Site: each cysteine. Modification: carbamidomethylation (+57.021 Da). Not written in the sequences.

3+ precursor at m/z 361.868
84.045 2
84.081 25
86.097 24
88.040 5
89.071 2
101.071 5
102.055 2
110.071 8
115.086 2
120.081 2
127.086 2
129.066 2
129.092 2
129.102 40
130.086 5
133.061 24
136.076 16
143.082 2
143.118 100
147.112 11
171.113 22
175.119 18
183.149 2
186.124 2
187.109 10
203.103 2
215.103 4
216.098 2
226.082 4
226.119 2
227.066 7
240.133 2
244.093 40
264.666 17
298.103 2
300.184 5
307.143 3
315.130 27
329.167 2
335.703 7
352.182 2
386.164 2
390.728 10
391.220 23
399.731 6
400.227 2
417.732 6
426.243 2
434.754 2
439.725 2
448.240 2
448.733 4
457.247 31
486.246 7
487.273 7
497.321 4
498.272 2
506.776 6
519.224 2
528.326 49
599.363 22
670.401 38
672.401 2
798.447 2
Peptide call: AVDQAAPQKR
Certainty: 99%
Competing matches: -
Modifications: none
Formula: C45H78N16O15
Matched intensity: 69%
Cleavages seen: 7 of 9
Measured neutral mass: 1082.582 Da
Ions assigned:
84.045 2 imm Q-NH3
84.081 25 imm K-NH3
86.097 24 ?
88.040 5 imm D
89.071 2 ?
101.071 5 imm Q
102.055 2 ?
110.071 8 ?
115.086 2 internal AA-CO
120.081 2 ?
127.086 2 ?
129.066 2 ?
129.092 2 ?
129.102 40 ?
130.086 5 ?
133.061 24 ?
136.076 16 ?
143.082 2 internal AA
143.118 100 a2
147.112 11 ?
171.113 22 b2
175.119 18 y1
183.149 2 ?
186.124 2 ?
187.109 10 internal VD-CO
203.103 2 ?
215.103 4 internal VD
216.098 2 internal DQ-CO
226.082 4 ?
226.119 2 internal PQ
227.066 7 ?
240.133 2 internal AAP
244.093 40 internal DQ
264.666 17 y4^2
298.103 2 ?
300.184 5 y5^2
307.143 3 ?
315.130 27 internal DQA
329.167 2 ?
335.703 7 y6^2
352.182 2 ?
386.164 2 internal DQAA
390.728 10 ?
391.220 23 y7-NH3^2
399.731 6 y7^2
400.227 2 ?
417.732 6 ?
426.243 2 ?
434.754 2 ?
439.725 2 ?
448.240 2 y8-H2O^2
448.733 4 y8-NH3^2
457.247 31 y8^2
486.246 7 ?
487.273 7 ?
497.321 4 ?
498.272 2 y9-NH3^2
506.776 6 y9^2
519.224 2 ?
528.326 49 y4
599.363 22 y5
670.401 38 y6
672.401 2 ?
798.447 2 ?

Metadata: Digestion protease: trypsin.